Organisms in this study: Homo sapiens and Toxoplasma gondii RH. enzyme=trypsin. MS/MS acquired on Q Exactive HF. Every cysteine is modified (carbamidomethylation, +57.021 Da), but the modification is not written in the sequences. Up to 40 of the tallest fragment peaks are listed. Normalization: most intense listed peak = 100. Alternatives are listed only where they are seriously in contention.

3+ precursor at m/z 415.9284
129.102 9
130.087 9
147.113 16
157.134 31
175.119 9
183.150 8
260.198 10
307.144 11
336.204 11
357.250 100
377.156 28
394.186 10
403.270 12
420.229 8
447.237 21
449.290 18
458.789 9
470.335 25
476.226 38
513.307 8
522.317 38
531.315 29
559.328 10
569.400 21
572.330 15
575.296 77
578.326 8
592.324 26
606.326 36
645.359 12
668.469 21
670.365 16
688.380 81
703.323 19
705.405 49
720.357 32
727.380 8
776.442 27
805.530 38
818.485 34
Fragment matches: 147.113 [y1], 260.198 [y2], 357.250 [y3], 470.335 [y4], 569.400 [y5], 668.469 [y6], 805.530 [y7], 403.270 [y7(2+)], 776.442 [b7], 129.102 [y1-H2O], 130.087 [y1-NH3], 458.789 [y8-NH3(2+)], 157.134 [a2], 336.204 [int HVV], 394.186 [int QQH], 449.290 [int HVVI]
Peptide call: ALQQHVVIPLK (prob. 99%)
PTMs: none
Molecular formula: C58H100N16O14
Monoisotopic mass: 1244.7605 Da
Mass error: +2.3 ppm
Cleavages seen: 7 of 10
Measured neutral mass: 1244.763 Da
Order taken from the database: A1-Q4